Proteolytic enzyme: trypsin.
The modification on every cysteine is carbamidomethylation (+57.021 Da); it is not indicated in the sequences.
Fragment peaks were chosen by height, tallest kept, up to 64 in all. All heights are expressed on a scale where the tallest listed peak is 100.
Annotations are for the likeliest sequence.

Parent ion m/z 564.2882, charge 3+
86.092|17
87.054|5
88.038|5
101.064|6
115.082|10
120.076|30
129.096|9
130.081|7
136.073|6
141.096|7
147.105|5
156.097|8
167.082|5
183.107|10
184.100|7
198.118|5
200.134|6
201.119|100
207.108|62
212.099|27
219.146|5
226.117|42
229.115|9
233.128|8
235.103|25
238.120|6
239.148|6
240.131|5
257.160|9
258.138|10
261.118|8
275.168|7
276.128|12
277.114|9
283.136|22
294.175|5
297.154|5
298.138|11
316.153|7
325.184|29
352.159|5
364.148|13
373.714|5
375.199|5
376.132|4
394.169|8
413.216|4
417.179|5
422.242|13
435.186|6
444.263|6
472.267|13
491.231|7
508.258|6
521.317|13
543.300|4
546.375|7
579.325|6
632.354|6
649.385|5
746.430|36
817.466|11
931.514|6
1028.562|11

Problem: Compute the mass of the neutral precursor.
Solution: Using (m/z − 1.00728) × 3, the mass is 1689.843 Da.

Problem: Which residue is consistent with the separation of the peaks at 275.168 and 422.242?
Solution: The spacing comes out at 147.074. That corresponds to phenylalanine (F), residue mass 147.068.

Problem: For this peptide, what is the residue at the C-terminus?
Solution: K (lysine).

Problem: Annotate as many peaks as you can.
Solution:
  275.168 y2
  422.242 y3
  521.317 y4
  649.385 y5
  325.184 y5^2
  746.430 y6
  373.714 y6^2
  817.466 y7
  931.514 y8
  1028.562 y9
  229.115 b2
  316.153 b3
  257.160 y2-18
  258.138 y2-17
  632.354 y5-17
  298.138 b3-18
  88.038 a1
  201.119 a2
  297.154 APQ internal
  364.148 SFE internal
  435.186 SFEA internal
  472.267 PQVF internal
  508.258 PNAPQ internal
  87.054 Imm-N

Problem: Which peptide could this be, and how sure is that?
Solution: DISFEAPNAPQVFQK
Reliability: confident

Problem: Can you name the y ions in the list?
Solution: y2, y3, y4, y5, y6, y7, y8 and y9.